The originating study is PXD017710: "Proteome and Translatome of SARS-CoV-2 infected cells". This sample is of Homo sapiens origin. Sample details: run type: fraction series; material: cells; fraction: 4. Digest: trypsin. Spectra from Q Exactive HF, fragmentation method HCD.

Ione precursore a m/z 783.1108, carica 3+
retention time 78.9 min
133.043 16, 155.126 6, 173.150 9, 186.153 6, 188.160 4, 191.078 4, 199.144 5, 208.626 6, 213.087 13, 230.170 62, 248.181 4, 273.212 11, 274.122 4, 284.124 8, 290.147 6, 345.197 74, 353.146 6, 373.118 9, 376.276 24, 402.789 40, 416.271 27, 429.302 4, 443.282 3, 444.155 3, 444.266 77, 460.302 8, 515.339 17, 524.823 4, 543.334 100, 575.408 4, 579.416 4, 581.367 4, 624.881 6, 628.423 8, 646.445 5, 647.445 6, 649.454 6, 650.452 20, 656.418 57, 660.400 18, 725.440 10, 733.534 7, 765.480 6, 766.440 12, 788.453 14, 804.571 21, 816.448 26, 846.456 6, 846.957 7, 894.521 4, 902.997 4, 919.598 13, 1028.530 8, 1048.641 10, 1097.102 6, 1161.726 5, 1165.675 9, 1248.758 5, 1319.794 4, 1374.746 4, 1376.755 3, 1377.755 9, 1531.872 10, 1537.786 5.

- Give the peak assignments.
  {"y1": 376.276, "y2": 733.534, "y3": 804.571, "y3++": 402.789, "y4": 919.598, "y4++": 460.302, "y5": 1048.641, "y5++": 524.823, "y6": 1161.726, "y6++": 581.367, "y7": 1248.758, "y7++": 624.881, "y8": 1319.794, "y8++": 660.400, "y10": 1531.872, "y10++": 766.440, "y11++": 846.456, "y12++": 902.997, "b1": 345.197, "b2": 444.266, "b3": 543.334, "b4": 656.418, "b5": 816.448, "b7": 1028.530, "a2": 416.271, "a3": 515.339, "a4": 628.423, "a5": 788.453, "int VV": 199.144, "int PD": 213.087, "int IC[Carbamidomethyl]": 274.122, "int PDA": 284.124, "int C[Carbamidomethyl]PD": 373.118, "int AK[TMT6plex]": 429.302, "int C[Carbamidomethyl]PDA": 444.155, "Imm-C(cam)": 133.043, "cleaved tag": 230.170, "y11++ 13C": 846.957}

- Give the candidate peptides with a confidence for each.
  [TMT6plex]-DVVIC[Carbamidomethyl]PDASLEDAK[TMT6plex]K[TMT6plex]
Match probability: 0.99
Not ruled out: none